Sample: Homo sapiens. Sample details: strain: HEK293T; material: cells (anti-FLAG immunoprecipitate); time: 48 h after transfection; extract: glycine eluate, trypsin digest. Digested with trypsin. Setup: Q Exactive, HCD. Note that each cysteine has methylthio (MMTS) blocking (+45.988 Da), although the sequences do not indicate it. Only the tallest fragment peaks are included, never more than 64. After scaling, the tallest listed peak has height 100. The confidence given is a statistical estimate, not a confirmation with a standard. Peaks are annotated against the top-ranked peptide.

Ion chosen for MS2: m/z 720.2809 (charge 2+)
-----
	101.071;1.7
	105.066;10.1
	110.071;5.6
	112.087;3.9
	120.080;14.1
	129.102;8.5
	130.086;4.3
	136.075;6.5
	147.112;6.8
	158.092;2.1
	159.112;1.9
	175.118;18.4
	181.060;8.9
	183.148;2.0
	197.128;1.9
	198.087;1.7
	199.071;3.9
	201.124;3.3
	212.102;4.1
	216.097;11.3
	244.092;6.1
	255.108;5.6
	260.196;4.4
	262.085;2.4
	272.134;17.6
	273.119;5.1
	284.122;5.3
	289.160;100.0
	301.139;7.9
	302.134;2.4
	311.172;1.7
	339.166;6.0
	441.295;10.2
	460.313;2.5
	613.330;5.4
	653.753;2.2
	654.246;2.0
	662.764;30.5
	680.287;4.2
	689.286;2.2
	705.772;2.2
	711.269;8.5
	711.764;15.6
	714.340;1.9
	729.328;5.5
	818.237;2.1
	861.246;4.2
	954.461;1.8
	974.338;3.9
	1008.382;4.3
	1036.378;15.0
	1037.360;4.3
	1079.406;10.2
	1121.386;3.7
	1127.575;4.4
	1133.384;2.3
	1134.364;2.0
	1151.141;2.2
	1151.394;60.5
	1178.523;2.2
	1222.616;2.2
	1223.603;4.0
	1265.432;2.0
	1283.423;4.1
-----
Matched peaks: nothing assigned
Potential peptides: unknown